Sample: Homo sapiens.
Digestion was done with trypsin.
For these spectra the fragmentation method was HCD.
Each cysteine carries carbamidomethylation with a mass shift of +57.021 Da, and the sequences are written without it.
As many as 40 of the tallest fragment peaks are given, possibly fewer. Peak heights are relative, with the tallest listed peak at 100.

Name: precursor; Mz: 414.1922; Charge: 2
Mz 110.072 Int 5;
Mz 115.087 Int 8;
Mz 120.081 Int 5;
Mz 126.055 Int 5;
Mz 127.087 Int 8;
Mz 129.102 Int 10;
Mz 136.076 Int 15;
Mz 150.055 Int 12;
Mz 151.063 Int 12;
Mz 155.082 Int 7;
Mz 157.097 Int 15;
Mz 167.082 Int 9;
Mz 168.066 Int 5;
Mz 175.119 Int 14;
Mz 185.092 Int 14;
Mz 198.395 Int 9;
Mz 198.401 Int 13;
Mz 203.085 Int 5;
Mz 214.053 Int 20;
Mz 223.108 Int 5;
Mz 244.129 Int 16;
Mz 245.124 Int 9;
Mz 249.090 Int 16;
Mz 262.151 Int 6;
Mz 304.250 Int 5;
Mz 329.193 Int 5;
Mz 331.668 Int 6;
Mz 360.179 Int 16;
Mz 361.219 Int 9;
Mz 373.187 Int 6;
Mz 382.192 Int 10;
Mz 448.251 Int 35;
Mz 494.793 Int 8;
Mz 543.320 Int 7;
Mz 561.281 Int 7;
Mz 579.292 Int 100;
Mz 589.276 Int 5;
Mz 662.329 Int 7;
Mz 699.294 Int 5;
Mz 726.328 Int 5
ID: TM(ox)MSVSR
Est. probability: 99%
Mods: oxidation on M2
Formula: C31H58N10O12S2
Matched intensity: 48%
Bonds covered: 6 of 6
Taxon: Homo sapiens
Annotated peaks:
579.292: y5+
448.251: y4+
249.090: b2+
175.119: y1+
185.092: b2-CH4SO+
382.192: p-CH4SO++
245.124: y2-NH3+
361.219: y3+
561.281: y5-H2O+
662.329: y6-CH4SO+
262.151: y2+
726.328: y6+